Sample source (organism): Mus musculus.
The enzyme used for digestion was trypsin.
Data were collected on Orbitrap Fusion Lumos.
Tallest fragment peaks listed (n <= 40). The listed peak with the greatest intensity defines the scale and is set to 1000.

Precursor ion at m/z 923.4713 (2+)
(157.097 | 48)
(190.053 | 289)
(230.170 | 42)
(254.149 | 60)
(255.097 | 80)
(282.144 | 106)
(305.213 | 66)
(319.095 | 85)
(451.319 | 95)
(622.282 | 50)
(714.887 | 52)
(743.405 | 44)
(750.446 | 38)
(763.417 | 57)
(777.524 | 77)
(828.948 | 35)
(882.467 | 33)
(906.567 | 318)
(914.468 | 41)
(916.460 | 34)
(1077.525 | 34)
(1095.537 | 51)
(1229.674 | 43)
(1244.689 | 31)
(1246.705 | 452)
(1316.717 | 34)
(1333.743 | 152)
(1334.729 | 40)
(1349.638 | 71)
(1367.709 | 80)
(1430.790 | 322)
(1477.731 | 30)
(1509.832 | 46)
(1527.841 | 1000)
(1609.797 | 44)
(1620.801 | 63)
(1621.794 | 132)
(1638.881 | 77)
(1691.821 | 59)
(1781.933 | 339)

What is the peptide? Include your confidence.
[+42.0106]-M[+15.9949]EPPSPQDEGLRK[+304.2071]
Assignment confidence: 99%
Close rivals: none close

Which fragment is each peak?
b1+: 190.053
b2-CH4SO+: 255.097
internal PPS: 282.144
intact tag: 305.213
b2+: 319.095
y1+: 451.319
internal PPSPQD: 622.282
y4+: 777.524
y12++: 828.948
y5+: 906.567
precursor-H2O++: 914.468
y8-NH3+: 1229.674
y8+: 1246.705
y9-NH3+: 1316.717
y9+: 1333.743
y10+: 1430.790
y11-H2O+: 1509.832
y11+: 1527.841
y12-H2O+: 1638.881